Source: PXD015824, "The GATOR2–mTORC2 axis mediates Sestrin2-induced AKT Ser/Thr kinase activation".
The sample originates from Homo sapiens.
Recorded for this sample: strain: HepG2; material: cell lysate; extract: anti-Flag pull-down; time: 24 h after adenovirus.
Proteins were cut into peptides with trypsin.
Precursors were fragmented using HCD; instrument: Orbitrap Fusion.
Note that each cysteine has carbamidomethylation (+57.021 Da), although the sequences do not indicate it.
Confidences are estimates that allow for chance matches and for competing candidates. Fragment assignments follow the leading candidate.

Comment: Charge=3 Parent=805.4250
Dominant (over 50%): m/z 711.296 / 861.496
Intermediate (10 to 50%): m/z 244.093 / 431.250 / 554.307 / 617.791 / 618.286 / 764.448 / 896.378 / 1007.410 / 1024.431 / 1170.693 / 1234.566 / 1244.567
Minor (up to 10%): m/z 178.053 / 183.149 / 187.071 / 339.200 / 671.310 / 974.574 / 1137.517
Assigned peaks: {"554.307": "y(5)", "764.448": "y(7)", "861.496": "y(8)", "431.250": "y(8)^2+", "974.574": "y(9)", "1170.693": "y(11)", "1244.567": "b(15)", "671.310": "b(16)^2+"}
Candidates, best first:
- GPSAAGGHPGPAASEPVLPPLPGPQR - 60%
Precursor neutral mass: 2413.253 Da
Another precursor seems to contribute: DAGMPIQGQPCFCK, charge 2, m/z 804.85; its peaks: b(2) 187.071, b(3) 244.093, y(5) 711.296, y(7) 896.378, y(8) 1024.431, y(9) 1137.517, y(10) 1234.566